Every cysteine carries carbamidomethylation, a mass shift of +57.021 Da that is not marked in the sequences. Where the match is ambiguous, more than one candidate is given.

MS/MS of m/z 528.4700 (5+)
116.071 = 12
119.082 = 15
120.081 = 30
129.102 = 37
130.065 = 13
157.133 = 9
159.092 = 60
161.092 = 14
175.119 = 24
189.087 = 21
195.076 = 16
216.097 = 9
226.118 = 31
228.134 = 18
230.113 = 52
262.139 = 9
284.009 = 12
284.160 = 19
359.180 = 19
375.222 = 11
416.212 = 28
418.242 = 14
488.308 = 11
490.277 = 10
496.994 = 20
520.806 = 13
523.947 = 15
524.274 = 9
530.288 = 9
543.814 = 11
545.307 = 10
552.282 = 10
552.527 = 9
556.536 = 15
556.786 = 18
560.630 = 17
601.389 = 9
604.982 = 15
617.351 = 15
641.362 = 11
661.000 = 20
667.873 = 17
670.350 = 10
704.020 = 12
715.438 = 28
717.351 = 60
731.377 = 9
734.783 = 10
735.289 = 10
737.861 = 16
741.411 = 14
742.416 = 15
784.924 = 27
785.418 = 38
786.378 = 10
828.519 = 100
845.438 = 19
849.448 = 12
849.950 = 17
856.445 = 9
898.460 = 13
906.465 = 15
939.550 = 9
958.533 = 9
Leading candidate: STLNPQWNESFTFKLKPSDKDR (99%)
Formula: C118H180N32O37
Calculated monoisotopic mass: 2637.3187 Da
Precursor mass error: -1.9 ppm
Bond coverage: 14 of 21
Taxon: Homo sapiens
Annotated peaks:
* 159.092 = immonium W
* 717.351 = y6
* 785.418 = y13^2 M+1
* 120.081 = immonium F
* 416.212 = b4
* 784.924 = y13^2
* 175.119 = y1
* 189.087 = b2
* 284.160 = b3-H2O
* 359.180 = y6^2
* 845.438 = y7
* 667.873 = y11^2
* 849.950 = y14^2 M+1
* 906.465 = y15^2
* 617.351 = y10^2
* 741.411 = y12^2
* 161.092 = a2
* 418.242 = y3
* 849.448 = y14^2
* 543.814 = y9^2
* 958.533 = y8

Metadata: This one is from Homo sapiens. Proteolysis was carried out with trypsin. The technique used to fragment the peptides was HCD.